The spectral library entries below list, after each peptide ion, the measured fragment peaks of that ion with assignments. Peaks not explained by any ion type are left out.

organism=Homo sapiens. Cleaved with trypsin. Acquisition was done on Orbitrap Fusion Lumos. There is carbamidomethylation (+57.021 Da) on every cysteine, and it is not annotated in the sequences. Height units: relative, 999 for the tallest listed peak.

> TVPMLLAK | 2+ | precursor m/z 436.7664
129.102 552 y1-H2O
130.086 365 y1-NH3
147.113 500 y1
173.128 999 a2
200.140 173 y2-H2O
201.123 484 b2
218.150 364 y2
331.234 93 y3
336.709 238 y6 2+
342.185 264 int. PML
444.317 116 y4
455.269 104 int. PMLL
672.409 370 y6
Probability: 0.99

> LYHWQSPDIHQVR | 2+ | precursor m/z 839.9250
159.091 115 W immonium
175.118 179 y1
216.097 73 int. QS
249.159 103 a2
296.149 198 int. HW-CO
301.128 134 int. YH
324.144 268 int. HW
396.202 262 b3-H2O
414.211 999 b3
452.200 105 int. HWQ
539.306 103 y4
572.295 129 a4
600.292 104 b4
652.385 425 y5
701.847 346 y11 2+
728.346 113 b5
864.458 501 y7
951.490 717 y8
1062.518 127 y9-NH3
1079.545 794 y9
1265.620 885 y10
Probability: 0.99

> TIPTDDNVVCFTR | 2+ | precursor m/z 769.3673
133.042 43 C(cam) immonium
171.112 299 int. PT-CO
175.119 127 y1
187.144 993 a2
199.107 211 int. PT
215.139 93 b2
260.108 33 int. VC
276.167 68 y2
296.123 63 int. PTD-H2O
314.135 120 int. PTD
423.234 105 y3
429.163 184 int. PTDD
543.208 85 int. PTDDN
566.239 47 y4-NH3
583.266 463 y4
642.274 128 int. PTDDNV
653.302 80 y11-H2O 2+
662.304 741 y11 2+
682.334 744 y5
781.403 215 y6
895.444 462 y7
1010.470 374 y8
1108.474 72 y9-NH3
1125.498 768 y9
1208.539 117 y10-H2O
1209.516 46 y10-NH3
1226.544 768 y10
1306.574 44 y11-NH3
1323.596 999 y11
Probability: 0.99

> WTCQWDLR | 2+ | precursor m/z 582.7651
133.043 75 C(cam) immonium
159.091 839 W immonium
175.118 232 y1
260.139 123 a2
288.133 106 b2
288.203 999 y2
289.096 82 int. CQ
403.230 224 y3
589.309 312 y4
700.341 105 y5-NH3
717.367 358 y5
860.371 93 y6-NH3
877.395 909 y6
960.428 66 y7-H2O
978.443 791 y7
Probability: 0.99